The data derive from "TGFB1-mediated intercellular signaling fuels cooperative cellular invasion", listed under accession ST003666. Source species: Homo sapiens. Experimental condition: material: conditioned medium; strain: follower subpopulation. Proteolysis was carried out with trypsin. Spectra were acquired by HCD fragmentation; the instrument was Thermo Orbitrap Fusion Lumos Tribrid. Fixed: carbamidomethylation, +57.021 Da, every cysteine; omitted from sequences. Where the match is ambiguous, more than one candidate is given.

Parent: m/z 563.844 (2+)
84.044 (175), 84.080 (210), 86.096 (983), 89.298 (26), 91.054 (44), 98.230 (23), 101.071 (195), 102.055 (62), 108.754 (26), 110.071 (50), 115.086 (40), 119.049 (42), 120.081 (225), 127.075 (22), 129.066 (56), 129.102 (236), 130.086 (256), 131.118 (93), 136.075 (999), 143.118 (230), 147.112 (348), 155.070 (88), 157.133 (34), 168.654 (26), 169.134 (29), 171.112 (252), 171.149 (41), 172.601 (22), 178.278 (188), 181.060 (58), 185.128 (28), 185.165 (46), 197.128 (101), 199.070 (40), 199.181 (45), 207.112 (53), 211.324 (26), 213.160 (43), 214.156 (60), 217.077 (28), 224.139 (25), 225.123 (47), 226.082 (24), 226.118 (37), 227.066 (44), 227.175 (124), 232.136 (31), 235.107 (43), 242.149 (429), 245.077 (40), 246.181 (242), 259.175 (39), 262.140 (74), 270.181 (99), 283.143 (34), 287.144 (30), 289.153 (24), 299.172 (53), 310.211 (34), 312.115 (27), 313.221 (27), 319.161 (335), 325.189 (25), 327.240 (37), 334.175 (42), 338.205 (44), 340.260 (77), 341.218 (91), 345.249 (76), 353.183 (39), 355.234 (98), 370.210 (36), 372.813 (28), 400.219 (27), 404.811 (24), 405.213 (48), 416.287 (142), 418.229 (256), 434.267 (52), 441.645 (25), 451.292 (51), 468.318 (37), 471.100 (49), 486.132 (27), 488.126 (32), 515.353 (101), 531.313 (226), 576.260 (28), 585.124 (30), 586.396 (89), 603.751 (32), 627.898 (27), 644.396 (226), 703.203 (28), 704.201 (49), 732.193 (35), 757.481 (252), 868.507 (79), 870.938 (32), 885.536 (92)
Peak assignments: 84.044: Q-NH3 immonium, 84.080: K-NH3 immonium, 86.096: L/I immonium, 101.071: a2+, 129.066: b2+, 129.102: y1-H2O+, 130.086: y1-NH3+, 147.112: y1+, 157.133: internal-AL-CO, 185.128: internal-AL, 185.165: internal-LV-CO, 199.181: internal-LL-CO, 213.160: internal-LV, 214.156: a3+, 224.139: b3-H2O+, 227.175: internal-LL, 242.149: b3+, 262.140: y2+, 270.181: internal-LVG, 319.161: y3+, 340.260: internal-LLL, 353.183: b4-NH3+, 355.234: internal-LQL, 370.210: b4+, 400.219: y4-H2O+, 418.229: y4+, 434.267: y8-H2O++, 468.318: internal-LQLL, 531.313: y5+, 644.396: y6+, 757.481: y7+, 868.507: y8-NH3+, 885.536: y8+
Interpretation: GALQLLLVGDK (almost certain)
Modified residues: none
Chemical formula: C51H91N13O15
Matched intensity: 52%
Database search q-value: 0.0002
Source protein: Phospholipid transfer protein (PLTP, P55058)
Residues: 284-294
Specificity: one end was not made by the enzyme
Residues whose order the peaks leave open: G1-A2